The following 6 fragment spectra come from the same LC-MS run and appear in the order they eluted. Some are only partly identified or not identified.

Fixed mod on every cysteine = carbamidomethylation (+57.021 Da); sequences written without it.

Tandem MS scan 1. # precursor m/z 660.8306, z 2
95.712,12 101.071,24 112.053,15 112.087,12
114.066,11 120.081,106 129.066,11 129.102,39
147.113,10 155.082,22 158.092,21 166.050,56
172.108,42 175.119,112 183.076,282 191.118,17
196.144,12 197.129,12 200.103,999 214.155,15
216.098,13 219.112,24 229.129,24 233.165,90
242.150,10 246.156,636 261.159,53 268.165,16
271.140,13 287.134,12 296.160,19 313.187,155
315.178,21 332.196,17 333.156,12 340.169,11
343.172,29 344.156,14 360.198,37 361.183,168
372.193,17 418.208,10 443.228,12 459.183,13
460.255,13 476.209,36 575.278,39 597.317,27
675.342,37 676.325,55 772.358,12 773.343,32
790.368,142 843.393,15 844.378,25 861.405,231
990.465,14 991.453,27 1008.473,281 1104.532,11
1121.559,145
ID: AQIFANTVDN[Deamidated]AR
Certainty: high
Calculated monoisotopic mass: 1319.6470 Da; Matched intensity: 91%; Cleavages seen: 10 of 11; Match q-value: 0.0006; Order taken from the database: A1-Q2
Peak labels:
101.071: imm. Q
112.087: imm. R-NH3
120.081: imm. F
158.092: y1-NH3
172.108: a2
175.119: y1
183.076: b2-NH3
191.118: int. FA-CO
200.103: b2
214.155: int. QI-CO
216.098: int. NT
219.112: int. FA
229.129: y2-NH3
233.165: int. IF-CO
242.150: int. QI
246.156: y2
261.159: int. IF
287.134: int. ANT
296.160: b3-NH3
313.187: b3
332.196: int. IFA
333.156: int. FAN
343.172: y3-H2O
344.156: y3-NH3
361.183: y3
443.228: b4-NH3
459.183: y4-NH3
460.255: b4
476.209: y4
575.278: y5
676.325: y6
772.358: y7-H2O
773.343: y7-NH3
790.368: y7
843.393: y8-H2O
844.378: y8-NH3
861.405: y8
990.465: y9-H2O
991.453: y9-NH3
1008.473: y9
1104.532: y10-NH3
1121.559: y10

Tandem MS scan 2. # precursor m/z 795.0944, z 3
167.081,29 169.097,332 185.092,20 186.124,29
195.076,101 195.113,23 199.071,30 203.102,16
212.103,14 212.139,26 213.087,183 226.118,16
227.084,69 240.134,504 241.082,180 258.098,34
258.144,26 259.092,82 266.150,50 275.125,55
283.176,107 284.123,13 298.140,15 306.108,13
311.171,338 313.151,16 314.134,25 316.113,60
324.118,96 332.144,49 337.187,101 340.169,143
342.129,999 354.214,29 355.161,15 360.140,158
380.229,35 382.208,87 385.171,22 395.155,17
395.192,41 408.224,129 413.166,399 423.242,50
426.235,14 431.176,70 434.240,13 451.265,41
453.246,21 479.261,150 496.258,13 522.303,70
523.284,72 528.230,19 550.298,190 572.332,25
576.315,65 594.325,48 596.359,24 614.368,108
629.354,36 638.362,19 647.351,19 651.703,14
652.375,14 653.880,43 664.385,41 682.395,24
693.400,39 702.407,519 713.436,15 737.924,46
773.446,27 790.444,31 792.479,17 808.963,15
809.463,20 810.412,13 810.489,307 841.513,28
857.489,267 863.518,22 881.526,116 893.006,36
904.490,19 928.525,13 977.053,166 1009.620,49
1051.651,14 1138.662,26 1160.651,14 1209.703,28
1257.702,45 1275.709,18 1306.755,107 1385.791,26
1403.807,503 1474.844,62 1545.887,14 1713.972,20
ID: not identified

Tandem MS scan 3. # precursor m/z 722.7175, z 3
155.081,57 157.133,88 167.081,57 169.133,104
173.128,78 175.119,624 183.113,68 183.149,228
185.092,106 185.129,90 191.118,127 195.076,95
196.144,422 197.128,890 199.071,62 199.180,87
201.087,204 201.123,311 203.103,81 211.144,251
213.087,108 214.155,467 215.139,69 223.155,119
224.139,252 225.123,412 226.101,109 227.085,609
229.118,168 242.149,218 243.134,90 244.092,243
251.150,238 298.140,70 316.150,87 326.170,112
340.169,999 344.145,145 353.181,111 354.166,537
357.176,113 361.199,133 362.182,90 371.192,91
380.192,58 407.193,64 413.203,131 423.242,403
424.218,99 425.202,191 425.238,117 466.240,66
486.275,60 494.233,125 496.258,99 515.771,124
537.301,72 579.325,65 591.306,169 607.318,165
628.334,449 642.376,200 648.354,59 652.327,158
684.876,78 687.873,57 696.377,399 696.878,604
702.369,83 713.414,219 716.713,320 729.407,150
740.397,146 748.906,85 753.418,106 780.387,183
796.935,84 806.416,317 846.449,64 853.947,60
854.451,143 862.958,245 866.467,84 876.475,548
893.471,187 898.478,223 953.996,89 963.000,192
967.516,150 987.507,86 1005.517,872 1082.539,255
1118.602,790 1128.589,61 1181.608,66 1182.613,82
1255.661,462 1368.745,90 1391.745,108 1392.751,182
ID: unidentified

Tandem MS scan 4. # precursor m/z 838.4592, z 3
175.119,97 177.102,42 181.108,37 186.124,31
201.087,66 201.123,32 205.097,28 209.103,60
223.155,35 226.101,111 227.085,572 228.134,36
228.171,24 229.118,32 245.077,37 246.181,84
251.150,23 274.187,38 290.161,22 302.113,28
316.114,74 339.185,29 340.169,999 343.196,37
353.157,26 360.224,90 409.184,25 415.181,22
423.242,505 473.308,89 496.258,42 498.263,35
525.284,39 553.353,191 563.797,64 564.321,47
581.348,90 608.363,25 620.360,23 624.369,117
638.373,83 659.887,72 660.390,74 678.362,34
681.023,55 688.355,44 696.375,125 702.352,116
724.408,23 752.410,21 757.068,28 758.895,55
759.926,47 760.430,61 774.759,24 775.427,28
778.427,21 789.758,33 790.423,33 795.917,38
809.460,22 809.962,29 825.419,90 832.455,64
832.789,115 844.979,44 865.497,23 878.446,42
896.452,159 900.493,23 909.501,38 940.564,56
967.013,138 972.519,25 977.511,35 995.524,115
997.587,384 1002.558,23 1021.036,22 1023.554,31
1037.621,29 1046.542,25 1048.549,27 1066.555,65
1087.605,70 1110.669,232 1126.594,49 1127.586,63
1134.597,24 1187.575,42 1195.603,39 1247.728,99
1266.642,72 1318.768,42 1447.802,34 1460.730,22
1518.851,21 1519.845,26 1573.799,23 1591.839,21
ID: no confident match

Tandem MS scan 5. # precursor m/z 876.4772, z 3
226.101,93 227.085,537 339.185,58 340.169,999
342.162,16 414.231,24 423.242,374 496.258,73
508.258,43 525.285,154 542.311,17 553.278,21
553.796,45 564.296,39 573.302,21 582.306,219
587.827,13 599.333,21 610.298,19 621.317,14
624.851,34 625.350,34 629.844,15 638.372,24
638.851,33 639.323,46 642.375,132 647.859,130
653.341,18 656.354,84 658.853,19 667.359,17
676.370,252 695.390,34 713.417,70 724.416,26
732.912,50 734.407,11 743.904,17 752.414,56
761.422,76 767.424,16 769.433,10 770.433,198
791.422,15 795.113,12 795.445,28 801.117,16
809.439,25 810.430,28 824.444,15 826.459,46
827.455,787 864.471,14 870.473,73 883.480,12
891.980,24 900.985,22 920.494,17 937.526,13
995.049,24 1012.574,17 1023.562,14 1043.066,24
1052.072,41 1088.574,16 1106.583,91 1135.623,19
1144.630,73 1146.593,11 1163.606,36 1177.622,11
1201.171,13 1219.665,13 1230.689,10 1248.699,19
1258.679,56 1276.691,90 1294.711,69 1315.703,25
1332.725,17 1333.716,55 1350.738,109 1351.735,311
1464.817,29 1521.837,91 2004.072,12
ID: no peptide assigned

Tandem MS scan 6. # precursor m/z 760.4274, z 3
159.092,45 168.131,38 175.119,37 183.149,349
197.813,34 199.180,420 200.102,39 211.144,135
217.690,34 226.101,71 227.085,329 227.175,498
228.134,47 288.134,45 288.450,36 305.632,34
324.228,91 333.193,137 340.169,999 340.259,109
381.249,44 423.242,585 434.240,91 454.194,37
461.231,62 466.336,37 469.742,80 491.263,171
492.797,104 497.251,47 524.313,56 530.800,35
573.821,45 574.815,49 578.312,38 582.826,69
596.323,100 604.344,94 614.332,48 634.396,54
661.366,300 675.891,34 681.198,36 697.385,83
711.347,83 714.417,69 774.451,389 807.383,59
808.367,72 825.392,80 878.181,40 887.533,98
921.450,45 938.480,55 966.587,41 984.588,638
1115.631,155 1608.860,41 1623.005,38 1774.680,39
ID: ATFVELSTKAKMPIVGLGTWK via the M+2 peak
Certainty: medium
Peak labels:
159.092: imm. W
333.193: y2
434.240: y3
491.263: y4
604.344: y5

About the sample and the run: Species listed for the study: Escherichia coli and Homo sapiens. Proteolysis: trypsin. The spectra come from Orbitrap Eclipse, and fragmentation was by HCD.